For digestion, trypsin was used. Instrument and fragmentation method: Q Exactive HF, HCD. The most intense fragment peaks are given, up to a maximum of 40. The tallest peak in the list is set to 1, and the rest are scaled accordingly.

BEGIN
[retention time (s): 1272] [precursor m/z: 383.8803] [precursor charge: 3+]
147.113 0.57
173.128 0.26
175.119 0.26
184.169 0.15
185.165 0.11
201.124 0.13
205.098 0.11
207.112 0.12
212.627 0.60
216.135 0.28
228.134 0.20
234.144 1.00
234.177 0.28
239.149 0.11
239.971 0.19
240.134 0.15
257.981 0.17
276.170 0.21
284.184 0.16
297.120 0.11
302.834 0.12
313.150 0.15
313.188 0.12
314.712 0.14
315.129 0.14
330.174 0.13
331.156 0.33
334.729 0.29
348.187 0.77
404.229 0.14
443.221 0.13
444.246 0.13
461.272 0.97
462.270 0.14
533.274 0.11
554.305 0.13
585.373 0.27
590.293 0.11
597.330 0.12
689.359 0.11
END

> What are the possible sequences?
FKQEGVLNSK
Match confidence: near certain, 99%

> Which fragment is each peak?
y1 (147.113) | y2-H2O (216.135) | internal LN (228.134) | y2 (234.144) | b2 (276.170) | internal QEG-H2O (297.120) | internal QEG (315.129) | y3-H2O (330.174) | y3 (348.187) | b3 (404.229) | y4-NH3 (444.246) | y4 (461.272) | b4 (533.274) | b5 (590.293) | b6 (689.359)

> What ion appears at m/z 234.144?
The annotation at m/z 234.144 is y2, which stands for the last 2 residues (SK), charge 1+.

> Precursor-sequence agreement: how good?
The theoretical m/z is 383.8803, which gives an error of +0.1 ppm.

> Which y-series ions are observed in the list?
y1, y2, y3 and y4.